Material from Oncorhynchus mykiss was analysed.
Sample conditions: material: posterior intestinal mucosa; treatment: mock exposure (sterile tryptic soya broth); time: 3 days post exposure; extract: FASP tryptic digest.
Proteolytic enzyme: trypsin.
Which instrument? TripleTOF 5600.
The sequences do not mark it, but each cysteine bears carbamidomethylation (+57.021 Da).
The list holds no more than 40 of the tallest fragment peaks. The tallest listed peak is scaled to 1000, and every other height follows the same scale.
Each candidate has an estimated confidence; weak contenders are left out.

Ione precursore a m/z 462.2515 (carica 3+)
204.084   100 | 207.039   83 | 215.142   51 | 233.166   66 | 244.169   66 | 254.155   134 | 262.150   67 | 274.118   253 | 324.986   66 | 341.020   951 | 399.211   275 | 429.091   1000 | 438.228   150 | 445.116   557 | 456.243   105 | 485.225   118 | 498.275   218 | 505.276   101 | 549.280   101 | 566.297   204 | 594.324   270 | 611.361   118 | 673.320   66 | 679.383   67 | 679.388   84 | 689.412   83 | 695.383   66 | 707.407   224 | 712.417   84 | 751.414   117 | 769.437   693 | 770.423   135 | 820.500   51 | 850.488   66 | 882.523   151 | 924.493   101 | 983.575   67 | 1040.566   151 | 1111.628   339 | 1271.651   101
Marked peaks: 262.150 (y2), 399.211 (y3), 498.275 (y4), 611.361 (y5), 712.417 (y6), 769.437 (y7), 882.523 (y8), 983.575 (y9), 1040.566 (y10), 1111.628 (y11), 1271.651 (y12), 274.118 (b2), 594.324 (y5-NH3), 695.383 (y6-NH3), 751.414 (y7-H2O), 485.225 (b5-H2O), 456.243 (p-H2O+++)
Peptide call: LCAGTIGTLVHSR
P(correct): 0.99
Modifications: only the fixed ones
Elemental formula: C58H101N19O18S
Monoisotopic mass: 1383.7293 Da
Error: +2.5 ppm
Backbone bonds with an ion: 11 of 12
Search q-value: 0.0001
Order taken from the database: S12-R13